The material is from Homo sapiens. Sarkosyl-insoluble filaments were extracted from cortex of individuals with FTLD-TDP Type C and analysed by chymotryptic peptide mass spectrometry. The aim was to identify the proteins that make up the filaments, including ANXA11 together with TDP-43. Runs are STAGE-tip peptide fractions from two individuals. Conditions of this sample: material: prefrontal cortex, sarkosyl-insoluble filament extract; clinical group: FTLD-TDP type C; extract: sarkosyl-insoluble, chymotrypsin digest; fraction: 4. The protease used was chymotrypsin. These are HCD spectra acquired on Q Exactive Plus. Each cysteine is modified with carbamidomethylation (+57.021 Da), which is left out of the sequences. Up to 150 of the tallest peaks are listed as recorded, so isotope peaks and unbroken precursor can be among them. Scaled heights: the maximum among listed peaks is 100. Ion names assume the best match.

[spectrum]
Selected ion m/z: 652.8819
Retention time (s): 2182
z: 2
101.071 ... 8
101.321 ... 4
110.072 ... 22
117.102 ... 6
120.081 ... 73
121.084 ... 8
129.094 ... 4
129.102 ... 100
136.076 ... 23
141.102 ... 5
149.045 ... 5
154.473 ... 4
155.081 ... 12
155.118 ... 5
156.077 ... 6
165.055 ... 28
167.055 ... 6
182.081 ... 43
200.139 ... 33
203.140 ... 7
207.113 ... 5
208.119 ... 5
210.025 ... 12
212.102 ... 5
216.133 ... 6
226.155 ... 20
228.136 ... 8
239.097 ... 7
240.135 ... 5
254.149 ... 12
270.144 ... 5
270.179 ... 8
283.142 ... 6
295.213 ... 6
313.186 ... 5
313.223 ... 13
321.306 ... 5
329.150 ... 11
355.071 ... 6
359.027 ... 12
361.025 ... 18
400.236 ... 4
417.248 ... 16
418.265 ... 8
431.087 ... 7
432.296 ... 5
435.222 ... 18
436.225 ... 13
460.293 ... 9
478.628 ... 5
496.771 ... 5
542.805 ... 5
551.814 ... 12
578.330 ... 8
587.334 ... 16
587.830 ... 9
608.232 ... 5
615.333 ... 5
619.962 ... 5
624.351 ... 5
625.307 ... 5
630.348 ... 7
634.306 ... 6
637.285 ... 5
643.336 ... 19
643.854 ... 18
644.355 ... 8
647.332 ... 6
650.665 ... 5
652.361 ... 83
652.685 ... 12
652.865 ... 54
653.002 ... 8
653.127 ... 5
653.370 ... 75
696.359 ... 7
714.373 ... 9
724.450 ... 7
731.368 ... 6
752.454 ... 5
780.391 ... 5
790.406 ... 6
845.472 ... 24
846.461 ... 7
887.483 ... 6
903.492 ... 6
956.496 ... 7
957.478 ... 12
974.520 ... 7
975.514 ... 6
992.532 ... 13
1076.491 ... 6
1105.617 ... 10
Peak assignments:
y_2 +AL	203.140
y_4 +SK	418.265
y_8	845.472
y_9 +F	992.532
y_9^2	496.771
y_10 +L	1105.617
b_2 +AK	200.139
b_3 +L	313.223
b_4 +F	460.293
b_8	887.483
b_9 +S	974.520
b_10^2 +K	551.814
b_11^2 +A	587.334
b_3-H2O	295.213
b_10-H2O^2	542.805
b_11-H2O^2	578.330
a_4	432.296
int PKS	313.186
int PKSDSK	643.336
immonium F	120.081
immonium F M+1	121.084
Peptide candidates:
1) AKLFPKSDSKAL - near certain, 99%
Modifications: none; Calculated monoisotopic mass: 1303.7500 Da; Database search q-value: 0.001; Taxon: Homo sapiens; Neutral mass: 1303.749 Da